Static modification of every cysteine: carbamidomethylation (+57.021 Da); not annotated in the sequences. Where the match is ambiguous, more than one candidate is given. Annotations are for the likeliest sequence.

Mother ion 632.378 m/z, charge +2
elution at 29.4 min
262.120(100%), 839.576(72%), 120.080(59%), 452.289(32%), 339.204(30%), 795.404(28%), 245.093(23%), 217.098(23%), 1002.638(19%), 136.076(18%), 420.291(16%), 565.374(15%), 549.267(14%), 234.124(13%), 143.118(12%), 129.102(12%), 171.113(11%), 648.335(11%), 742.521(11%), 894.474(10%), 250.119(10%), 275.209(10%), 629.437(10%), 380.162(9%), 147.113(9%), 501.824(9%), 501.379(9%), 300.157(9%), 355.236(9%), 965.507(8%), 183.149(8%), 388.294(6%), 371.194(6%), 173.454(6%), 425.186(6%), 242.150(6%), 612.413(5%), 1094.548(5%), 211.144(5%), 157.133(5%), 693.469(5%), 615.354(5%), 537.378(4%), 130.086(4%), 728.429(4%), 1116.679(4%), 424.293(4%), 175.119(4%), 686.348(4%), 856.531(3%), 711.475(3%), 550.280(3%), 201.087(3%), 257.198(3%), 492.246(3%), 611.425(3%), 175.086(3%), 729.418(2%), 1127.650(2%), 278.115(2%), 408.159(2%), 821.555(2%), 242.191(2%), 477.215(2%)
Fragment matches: y1 +K at 147.113, y2 +K at 275.209, y3 +L at 388.294, y4 +L at 501.379, y5 +Q at 629.437, y6 +I at 742.521, y7 +P at 839.576, y7^2+ at 420.291, y8 +Y at 1002.638, y8^2+ at 501.824, y9 +N at 1116.679, b2 +FN at 262.120, b3 +Y at 425.186, y1-H2O at 129.102, y1-NH3 at 130.086, y2-H2O at 257.198, y5-NH3 at 612.413, b2-NH3 at 245.093, b3-NH3 at 408.159, a2 at 234.124, internal-PI-CO at 183.149, internal-PI at 211.144, internal-IQ at 242.150, internal-NY-CO at 250.119, internal-NY at 278.115, internal-PIQ at 339.204, internal-IQL at 355.236, internal-PIQL at 452.289, internal-PIQLL at 565.374, internal-PIQLLK at 693.469, Imm-F at 120.080, Imm-Y at 136.076
ID: FNYPIQLLKK
Match confidence: 0.99
Modified residues: none
Chemical formula: C62H98N14O14
Matched intensity: 72%
Protein match: Oxidoreductase, NAD-binding domain protein (wlbA, D5RFG6)
Protein positions: 133-142
Protein's organism: Fusobacterium nucleatum
Order not shown by the fragments: none
Likely interfering peptide: GIEAVFVGSTER/2 at m/z 632.83, with b2 at 171.113, y1 at 175.119, b3 at 300.157, b4 at 371.194, y4 at 492.246, y5 at 549.267, y6 at 648.335, y7 at 795.404, y8 at 894.474, y9 at 965.507, y10 at 1094.548

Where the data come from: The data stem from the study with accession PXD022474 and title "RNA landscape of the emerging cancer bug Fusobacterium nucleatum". Material from Fusobacterium nucleatum subsp. nucleatum ATCC 23726 was analysed. Sample conditions: strain: ATCC 23726. Proteins were proteolysed with trypsin. Tandem mass spectra were obtained on Orbitrap Fusion by means of HCD fragmentation.